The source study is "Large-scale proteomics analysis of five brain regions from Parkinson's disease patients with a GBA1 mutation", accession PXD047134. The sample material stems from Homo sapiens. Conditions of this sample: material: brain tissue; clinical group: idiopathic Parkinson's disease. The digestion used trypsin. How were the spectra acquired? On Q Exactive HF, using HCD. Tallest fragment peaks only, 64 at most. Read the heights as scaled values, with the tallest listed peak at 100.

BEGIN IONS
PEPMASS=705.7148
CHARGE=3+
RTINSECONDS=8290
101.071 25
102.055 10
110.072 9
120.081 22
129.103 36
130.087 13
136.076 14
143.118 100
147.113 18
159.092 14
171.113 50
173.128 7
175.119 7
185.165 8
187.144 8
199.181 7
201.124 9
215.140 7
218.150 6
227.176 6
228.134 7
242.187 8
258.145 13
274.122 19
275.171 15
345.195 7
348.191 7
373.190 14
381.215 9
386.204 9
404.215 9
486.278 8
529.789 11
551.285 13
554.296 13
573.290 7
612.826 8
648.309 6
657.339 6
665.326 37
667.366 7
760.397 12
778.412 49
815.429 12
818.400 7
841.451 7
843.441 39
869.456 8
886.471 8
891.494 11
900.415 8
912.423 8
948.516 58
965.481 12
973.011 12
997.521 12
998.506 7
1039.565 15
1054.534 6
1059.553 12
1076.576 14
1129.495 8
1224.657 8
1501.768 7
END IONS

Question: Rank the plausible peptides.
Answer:
1. AVCVLKGDGPVQGIINFEQK, probability 0.99

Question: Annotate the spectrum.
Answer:
147.113  y1 +K
275.171  y2 +Q
404.215  y3 +E
551.285  y4 +F
665.326  y5 +N
778.412  y6 +I
891.494  y7 +I
948.516  y8 +G
1076.576  y9 +Q
1501.768  y14
815.429  y15 2+ +K
973.011  y18 2+ +CVL
171.113  b2 +AV
274.122  b3 +C
373.190  b4 +V
486.278  b5 +L
843.441  b9
1039.565  b11 +PV
612.826  b13 2+ +QG
129.103  y1-H2O
130.087  y1-NH3
258.145  y2-NH3
386.204  y3-H2O
760.397  y6-H2O
1059.553  y9-NH3
529.789  y9-H2O 2+
143.118  a2
345.195  a4
199.181  internal II-CO
227.176  internal II
228.134  internal VQ
242.187  internal LK
101.071  imm. Q
102.055  imm. E
120.081  imm. F

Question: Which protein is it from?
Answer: Superoxide dismutase [Cu-Zn] (SOD1, P00441), residues 5 to 24.

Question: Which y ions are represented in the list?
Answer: y1, y2, y3, y4, y5, y6, y7, y8, y9, y14, y15 and y18.